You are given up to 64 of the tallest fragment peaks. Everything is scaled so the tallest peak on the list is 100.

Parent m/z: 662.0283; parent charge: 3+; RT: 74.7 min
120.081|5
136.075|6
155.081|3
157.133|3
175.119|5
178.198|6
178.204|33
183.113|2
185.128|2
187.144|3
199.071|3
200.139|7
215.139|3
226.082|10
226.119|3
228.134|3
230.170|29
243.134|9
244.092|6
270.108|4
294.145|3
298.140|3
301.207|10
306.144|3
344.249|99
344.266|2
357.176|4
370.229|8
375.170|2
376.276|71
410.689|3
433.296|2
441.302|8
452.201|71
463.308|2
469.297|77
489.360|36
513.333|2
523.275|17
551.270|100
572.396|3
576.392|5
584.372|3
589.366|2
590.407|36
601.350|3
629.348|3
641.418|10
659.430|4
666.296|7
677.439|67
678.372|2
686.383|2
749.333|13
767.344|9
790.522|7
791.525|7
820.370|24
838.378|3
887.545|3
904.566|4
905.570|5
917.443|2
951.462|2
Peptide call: [TMT6plex]-AC[Trioxidation]VDTALENLSTLK[TMT6plex] 0.90
Mods: a TMT 6/10/11-plex tag on the N-terminus, trioxidation on C2 and a TMT 6/10/11-plex tag on K14; Elemental formula: C78[13C]8H148N18[15N]2O30S; Monoisotopic mass: 1983.0600 Da; Precursor error: +1.5 ppm; Intensity explained: 64%; Bonds covered: 13 of 13; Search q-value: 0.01; From protein: Fatty acid synthase (Fasn, P19096); Organism: Mus musculus; Residues the ladder does not order: none
Peak labels: 157.133 [internal-AL-CO] | 185.128 [internal-AL] | 187.144 [internal-TL-CO] | 200.139 [internal-NL-CO] | 215.139 [internal-TL] | 226.082 [internal-EN-H2O] | 228.134 [internal-NL] | 230.170 [cleaved tag] | 243.134 [internal-LE] | 244.092 [internal-EN] | 301.207 [b(1)] | 357.176 [internal-LEN] | 376.276 [y(1)] | 452.201 [b(2)] | 489.360 [y(2)] | 523.275 [a(3)] | 551.270 [b(3)] | 572.396 [y(3)-H2O] | 590.407 [y(3)] | 659.430 [y(4)-H2O] | 666.296 [b(4)] | 677.439 [y(4)] | 749.333 [b(5)-H2O] | 767.344 [b(5)] | 790.522 [y(5)] | 791.525 [y(5) 13C] | 820.370 [b(6)-H2O] | 838.378 [b(6)] | 887.545 [y(6)-NH3] | 904.566 [y(6)] | 905.570 [y(6) 13C] | 951.462 [b(7)]

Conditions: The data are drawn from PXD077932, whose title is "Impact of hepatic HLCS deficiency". Biological source: Mus musculus. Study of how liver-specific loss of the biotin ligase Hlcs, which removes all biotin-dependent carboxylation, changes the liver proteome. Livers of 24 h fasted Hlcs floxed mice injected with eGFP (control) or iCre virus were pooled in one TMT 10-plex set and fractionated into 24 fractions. The sample was digested using trypsin. Measured on Orbitrap Fusion Lumos (HCD).